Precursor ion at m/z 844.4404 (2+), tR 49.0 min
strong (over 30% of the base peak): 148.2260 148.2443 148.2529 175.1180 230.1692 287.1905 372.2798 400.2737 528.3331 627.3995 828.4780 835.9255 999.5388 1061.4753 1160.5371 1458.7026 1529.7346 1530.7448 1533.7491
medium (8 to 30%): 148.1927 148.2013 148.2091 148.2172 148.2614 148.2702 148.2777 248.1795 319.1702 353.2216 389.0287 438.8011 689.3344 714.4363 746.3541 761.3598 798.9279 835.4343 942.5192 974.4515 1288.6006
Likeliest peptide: (tmt)-GLQVSNNGPC(cam)LGSR (99%)
Formula: C66[13C]4H119N22[15N]O23S; Monoisotopic mass: 1686.8674 Da; Share of listed intensity explained: 55%; Bonds covered: 10 of 13
Annotation: {"175.1180": "y1", "319.1702": "y3", "689.3344": "y6", "746.3541": "y7", "974.4515": "y9", "1061.4753": "y10", "1160.5371": "y11", "1288.6006": "y12", "287.1905": "b1", "400.2737": "b2", "528.3331": "b3", "627.3995": "b4", "714.4363": "b5", "828.4780": "b6", "942.5192": "b7", "999.5388": "b8", "372.2798": "a2", "835.4343": "prec-18^2", "835.9255": "prec-17^2", "230.1692": "cleaved tag"}

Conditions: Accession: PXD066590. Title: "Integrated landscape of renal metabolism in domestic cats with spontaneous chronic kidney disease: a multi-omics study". Organism(s): Felis catus. Experimental condition: material: kidney cortex. Digest: trypsin. The instrument was Orbitrap Fusion Lumos.